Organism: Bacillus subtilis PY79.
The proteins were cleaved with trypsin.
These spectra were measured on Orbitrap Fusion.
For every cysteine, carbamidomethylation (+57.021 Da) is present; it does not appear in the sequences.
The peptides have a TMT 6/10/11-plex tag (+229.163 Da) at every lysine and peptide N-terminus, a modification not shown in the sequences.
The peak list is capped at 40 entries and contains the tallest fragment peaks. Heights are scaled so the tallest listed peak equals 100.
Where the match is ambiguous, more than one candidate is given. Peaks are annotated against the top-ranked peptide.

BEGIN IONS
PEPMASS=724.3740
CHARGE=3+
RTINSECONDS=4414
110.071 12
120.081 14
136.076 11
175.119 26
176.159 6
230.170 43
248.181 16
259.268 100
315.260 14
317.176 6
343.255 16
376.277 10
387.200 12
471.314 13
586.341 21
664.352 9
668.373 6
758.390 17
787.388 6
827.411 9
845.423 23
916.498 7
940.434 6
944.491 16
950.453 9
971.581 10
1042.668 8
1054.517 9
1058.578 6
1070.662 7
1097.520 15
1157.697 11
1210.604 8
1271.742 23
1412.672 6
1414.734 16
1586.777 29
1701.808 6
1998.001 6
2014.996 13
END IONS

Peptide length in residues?
It contains 16 residues.

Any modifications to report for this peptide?
No, nothing to report.

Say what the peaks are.
imm F 120.081 | imm Y 136.076 | y1 175.119 | intact tag 230.170 | a1 315.260 | b1 343.255 | y3 387.200 | b2 471.314 | b3 586.341 | b5 758.390 | y6-NH3 787.388 | b6-H2O 827.411 | b6 845.423 | a7 916.498 | b7 944.491 | y7-NH3 950.453 | y8-NH3 1097.520 | y9-NH3 1210.604

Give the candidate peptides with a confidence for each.
IQDGDSVIFYNFRPDR
Est. probability: 99%

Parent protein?
2,3-bisphosphoglycerate-independent phosphoglycerate mutase (gpmI, P39773), residues 249 to 264.

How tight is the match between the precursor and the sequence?
Error in ppm: -0.4 (calculated m/z 724.3743).

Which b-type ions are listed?
b1, b2, b3, b5, b6 and b7.